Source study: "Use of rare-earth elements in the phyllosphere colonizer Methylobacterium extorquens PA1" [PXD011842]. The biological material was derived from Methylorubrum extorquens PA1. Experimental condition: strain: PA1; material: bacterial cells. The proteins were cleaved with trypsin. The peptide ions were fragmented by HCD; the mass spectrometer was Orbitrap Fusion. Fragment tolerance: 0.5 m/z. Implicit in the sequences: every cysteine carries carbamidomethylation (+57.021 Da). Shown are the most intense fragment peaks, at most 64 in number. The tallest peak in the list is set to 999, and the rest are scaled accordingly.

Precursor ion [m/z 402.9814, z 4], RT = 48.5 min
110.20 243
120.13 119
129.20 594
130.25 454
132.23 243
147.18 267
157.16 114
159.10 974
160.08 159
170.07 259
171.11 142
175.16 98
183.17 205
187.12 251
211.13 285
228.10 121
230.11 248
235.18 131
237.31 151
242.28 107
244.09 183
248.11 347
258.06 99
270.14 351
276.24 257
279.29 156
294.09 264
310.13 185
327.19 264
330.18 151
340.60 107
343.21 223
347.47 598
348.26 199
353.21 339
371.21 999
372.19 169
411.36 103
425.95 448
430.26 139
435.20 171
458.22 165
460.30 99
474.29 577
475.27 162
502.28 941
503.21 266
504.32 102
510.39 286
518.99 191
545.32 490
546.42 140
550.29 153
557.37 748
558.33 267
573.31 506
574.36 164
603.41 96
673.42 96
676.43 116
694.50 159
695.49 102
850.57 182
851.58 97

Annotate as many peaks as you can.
{"147.18": "y1 +K", "248.11": "y2 +T", "460.30": "y4 +IV", "557.37": "y5 +P", "279.29": "y5^2", "694.50": "y6 +H", "850.57": "y8 +GV", "425.95": "y8^2", "518.99": "y9^2 +W", "270.14": "b2 +RL", "371.21": "b3 +T", "502.28": "b4 +M", "573.31": "b5 +A", "458.22": "b8^2 +WGV", "230.11": "y2-18", "330.18": "y3-17", "676.43": "y6-18", "353.21": "b3-18", "129.20": "a1", "242.28": "a2", "343.21": "a3", "474.29": "a4", "545.32": "a5 or y10-18^2", "110.20": "imm. H", "159.10": "imm. W", "372.19": "b3 isotope", "503.21": "b4 isotope", "558.33": "y5 isotope", "574.36": "b5 isotope", "851.58": "y8 isotope"}

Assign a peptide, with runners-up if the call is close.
{"RLTMAWGVHPIVTK": 0.99}

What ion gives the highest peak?
That peak, m/z 371.21, is b3: the first 3 residues (RLT), charge 1+.

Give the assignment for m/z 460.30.
Ion y4 is the peak at m/z 460.30: the last 4 residues (IVTK), charge 1+.

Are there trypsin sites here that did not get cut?
Yes, 1; the enzyme did not cut after R1.